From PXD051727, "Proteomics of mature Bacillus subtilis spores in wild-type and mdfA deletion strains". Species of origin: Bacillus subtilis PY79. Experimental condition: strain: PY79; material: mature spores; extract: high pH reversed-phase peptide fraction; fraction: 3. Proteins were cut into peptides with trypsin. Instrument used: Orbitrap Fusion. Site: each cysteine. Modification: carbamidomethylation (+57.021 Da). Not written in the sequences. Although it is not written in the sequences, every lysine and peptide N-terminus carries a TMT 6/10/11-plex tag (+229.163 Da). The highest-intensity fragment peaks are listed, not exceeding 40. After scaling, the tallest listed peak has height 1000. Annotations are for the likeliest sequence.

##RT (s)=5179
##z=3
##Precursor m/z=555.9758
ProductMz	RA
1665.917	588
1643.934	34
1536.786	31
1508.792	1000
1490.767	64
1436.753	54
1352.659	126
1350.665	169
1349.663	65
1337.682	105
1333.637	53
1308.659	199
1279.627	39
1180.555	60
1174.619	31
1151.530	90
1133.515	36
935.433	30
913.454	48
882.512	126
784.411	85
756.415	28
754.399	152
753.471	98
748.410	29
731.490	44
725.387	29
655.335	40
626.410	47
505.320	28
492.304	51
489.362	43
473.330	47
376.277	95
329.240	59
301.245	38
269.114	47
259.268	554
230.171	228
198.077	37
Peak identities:
1665.917 → prec
230.171 → whole tag
882.512 → y5
1337.682 → y8
376.277 → y1
784.411 → b4
329.240 → b1
492.304 → b2
731.490 → y4
301.245 → a1
1174.619 → y7
935.433 → b5
756.415 → a4
505.320 → y2
Proposed sequence: VYYEELLEK plus a sodium ion in place of a proton (+21.982 Da), site not determined
Confidence in the match: low
Other possibilities: none in contention
Neutral mass: 1664.906 Da